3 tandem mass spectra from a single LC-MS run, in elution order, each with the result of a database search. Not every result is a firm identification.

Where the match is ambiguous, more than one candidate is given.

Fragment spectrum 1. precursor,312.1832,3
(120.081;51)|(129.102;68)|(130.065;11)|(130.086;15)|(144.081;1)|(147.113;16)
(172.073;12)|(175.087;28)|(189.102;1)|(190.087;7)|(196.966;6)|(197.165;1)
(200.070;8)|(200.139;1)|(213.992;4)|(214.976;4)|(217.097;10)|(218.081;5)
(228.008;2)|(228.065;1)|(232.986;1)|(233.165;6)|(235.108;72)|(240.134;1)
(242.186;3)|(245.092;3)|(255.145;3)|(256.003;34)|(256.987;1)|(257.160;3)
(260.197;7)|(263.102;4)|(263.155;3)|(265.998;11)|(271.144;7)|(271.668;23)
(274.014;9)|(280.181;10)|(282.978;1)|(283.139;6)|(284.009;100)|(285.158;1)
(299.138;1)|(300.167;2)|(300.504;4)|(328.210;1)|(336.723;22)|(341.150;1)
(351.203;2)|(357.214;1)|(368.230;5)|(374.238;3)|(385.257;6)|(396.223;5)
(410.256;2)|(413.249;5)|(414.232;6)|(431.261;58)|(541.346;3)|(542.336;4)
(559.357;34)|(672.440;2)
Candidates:
  DFLKGNIK (confidence 99%)
PTMs: none; Calculated monoisotopic mass: 933.5284 Da; Precursor mass error: -0.6 ppm; Share of listed intensity explained: 58%
Peak labels: [(120.081, "immonium F"), (129.102, "y1-H2O"), (130.086, "y1-NH3"), (147.113, "y1"), (172.073, "internal GN"), (235.108, "a2"), (242.186, "y2-H2O"), (245.092, "b2-H2O"), (260.197, "y2"), (263.102, "b2"), (271.668, "y5-NH3^2"), (280.181, "y5^2"), (285.158, "internal GNI"), (300.167, "internal KGN"), (328.210, "y6-NH3^2"), (336.723, "y6^2"), (357.214, "y3-NH3"), (374.238, "y3"), (410.256, "y7^2"), (413.249, "y4-H2O"), (414.232, "y4-NH3"), (431.261, "y4"), (559.357, "y5"), (672.440, "y6")]

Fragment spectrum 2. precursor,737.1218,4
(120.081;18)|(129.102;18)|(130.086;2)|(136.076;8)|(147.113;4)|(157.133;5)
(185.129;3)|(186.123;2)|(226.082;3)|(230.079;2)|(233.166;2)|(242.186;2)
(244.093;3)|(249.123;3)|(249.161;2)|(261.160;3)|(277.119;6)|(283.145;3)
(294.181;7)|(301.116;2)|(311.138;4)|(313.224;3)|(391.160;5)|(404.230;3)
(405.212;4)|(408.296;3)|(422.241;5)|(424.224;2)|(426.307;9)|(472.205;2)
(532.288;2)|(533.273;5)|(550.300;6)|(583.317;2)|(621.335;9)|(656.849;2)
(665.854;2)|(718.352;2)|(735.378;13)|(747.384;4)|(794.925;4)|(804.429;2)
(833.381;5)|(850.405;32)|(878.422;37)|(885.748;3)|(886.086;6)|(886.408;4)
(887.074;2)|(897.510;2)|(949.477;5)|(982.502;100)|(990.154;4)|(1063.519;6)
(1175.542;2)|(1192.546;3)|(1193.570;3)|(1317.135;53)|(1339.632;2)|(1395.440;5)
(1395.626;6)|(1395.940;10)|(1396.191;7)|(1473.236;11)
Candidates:
  ALKLPSTGEGTQFYLFENVDNAQQFK (confidence 99%)
PTMs: none; Calculated monoisotopic mass: 2944.4607 Da; Precursor mass error: -0.9 ppm; Share of listed intensity explained: 82%
Peak labels: [(120.081, "immonium F"), (129.102, "y1-H2O"), (130.086, "y1-NH3"), (136.076, "immonium Y"), (147.113, "y1"), (157.133, "a2"), (185.129, "b2"), (226.082, "internal EN-H2O"), (230.079, "internal DN"), (233.166, "internal LF-CO"), (242.186, "internal LK"), (244.093, "internal EN"), (249.123, "internal FE-CO"), (261.160, "internal LF"), (277.119, "internal FE"), (283.145, "internal FY-CO"), (294.181, "y2"), (301.116, "internal DNA"), (311.138, "internal FY"), (313.224, "b3"), (391.160, "internal FEN"), (404.230, "y3-H2O"), (405.212, "y3-NH3"), (408.296, "b4-H2O"), (422.241, "y3"), (424.224, "internal FYL"), (426.307, "b4"), (472.205, "internal PSTGE"), (532.288, "y4-H2O"), (533.273, "y4-NH3"), (550.300, "y4"), (583.317, "b12-H2O^2"), (621.335, "y5"), (656.849, "b13-H2O^2"), (665.854, "b13^2"), (718.352, "y6-NH3"), (735.378, "y6"), (747.384, "b14^2"), (794.925, "b15-H2O^2"), (833.381, "y7-NH3"), (850.405, "y7"), (897.510, "b9"), (949.477, "y8"), (982.502, "parent^3"), (1063.519, "y9"), (1175.542, "y10-NH3"), (1192.546, "y10"), (1317.135, "y23^2"), (1339.632, "y11"), (1473.236, "parent^2")]

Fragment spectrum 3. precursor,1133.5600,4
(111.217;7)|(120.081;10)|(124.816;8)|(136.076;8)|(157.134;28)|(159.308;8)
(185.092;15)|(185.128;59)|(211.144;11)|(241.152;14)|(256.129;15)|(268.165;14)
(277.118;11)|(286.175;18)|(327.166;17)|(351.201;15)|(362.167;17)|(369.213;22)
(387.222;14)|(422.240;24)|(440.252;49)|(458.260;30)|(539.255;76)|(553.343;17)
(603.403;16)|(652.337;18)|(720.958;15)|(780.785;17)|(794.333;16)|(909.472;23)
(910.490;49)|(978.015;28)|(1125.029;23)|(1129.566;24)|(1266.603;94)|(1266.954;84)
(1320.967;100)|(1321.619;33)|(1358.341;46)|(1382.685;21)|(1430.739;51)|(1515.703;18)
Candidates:
  LATTALYFTYSALEEEMERNKDHPAFAPLYFPMELHRK at M+1 (confidence 30%)
  LATTALYFTYSALEEEMERN(deam)KDHPAFAPLYFPMELHRK (confidence 30%)
  something else (confidence 40%)
Peak labels for the first candidate: [(120.081, "immonium F"), (136.076, "immonium Y"), (157.134, "a2"), (185.128, "b2"), (268.165, "b3-H2O"), (286.175, "b3"), (369.213, "b4-H2O"), (387.222, "b4"), (440.252, "b5-H2O"), (458.260, "b5"), (910.490, "y7")]

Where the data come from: The sample is from Homo sapiens. Proteins were cut into peptides with trypsin. Acquired with HCD fragmentation.